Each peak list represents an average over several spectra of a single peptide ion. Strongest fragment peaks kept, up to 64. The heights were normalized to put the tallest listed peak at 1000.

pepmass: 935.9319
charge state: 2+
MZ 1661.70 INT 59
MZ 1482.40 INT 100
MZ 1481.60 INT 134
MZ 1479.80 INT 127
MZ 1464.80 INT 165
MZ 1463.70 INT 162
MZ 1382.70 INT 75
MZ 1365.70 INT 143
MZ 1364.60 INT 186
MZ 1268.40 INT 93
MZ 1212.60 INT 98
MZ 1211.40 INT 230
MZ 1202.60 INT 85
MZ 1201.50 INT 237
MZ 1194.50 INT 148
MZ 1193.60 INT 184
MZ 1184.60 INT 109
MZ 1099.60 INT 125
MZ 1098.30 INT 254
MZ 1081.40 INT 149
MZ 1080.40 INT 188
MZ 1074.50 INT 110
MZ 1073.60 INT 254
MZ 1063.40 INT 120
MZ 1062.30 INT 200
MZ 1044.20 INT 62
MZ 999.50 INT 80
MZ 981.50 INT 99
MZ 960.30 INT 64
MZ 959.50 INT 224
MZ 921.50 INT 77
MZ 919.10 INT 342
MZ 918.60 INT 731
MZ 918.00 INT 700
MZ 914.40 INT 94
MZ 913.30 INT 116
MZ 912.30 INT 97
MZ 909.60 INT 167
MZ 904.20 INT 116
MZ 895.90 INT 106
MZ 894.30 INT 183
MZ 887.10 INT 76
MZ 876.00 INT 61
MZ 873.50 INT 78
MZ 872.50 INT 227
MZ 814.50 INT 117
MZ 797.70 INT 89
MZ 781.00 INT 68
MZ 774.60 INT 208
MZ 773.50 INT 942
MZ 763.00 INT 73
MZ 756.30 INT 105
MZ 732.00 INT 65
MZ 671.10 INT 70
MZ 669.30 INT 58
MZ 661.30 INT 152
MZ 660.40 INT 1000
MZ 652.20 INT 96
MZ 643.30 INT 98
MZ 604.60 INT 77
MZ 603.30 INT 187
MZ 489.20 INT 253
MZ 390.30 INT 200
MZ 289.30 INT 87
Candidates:
1. EDFDYQNSVLGNVTNR	very high
Mods: none
Protein match: Protein transport protein gos1 (gos1, Q09835)
Position in protein: 123-138
Order taken from the database: E1-F3, D4-Y5, N15-R16
Fragment annotation:
ion	m/z
y6	660.40
y7	773.50
b9	1098.30
y10	1073.60
y4 or b4-H2O	489.20
y11	1201.50
b10	1211.40
y8	872.50
y9	959.50
y7 13C	774.60
y3	390.30
b9-H2O	1080.40
y5	603.30
y12 or b12-H2O	1364.60
b10-H2O	1193.60
b7-H2O	894.30
b13-H2O	1463.70
y6 13C	661.30
b13	1481.60
y13	1479.80
y10 13C	1074.50
y11-NH3	1184.60
y7-NH3	756.30
b13 13C	1482.40
b10 13C	1212.60
y6-NH3	643.30
b7	912.30
b5-H2O	652.20
b11	1268.40
y2	289.30
y11 13C	1202.60
b8	999.50
y8 13C	873.50
b12	1382.70
b6-NH3	781.00

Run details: Material from Schizosaccharomyces pombe was analysed. The fragments were produced by CID. Expect fragment mass errors of up to 0.5 m/z.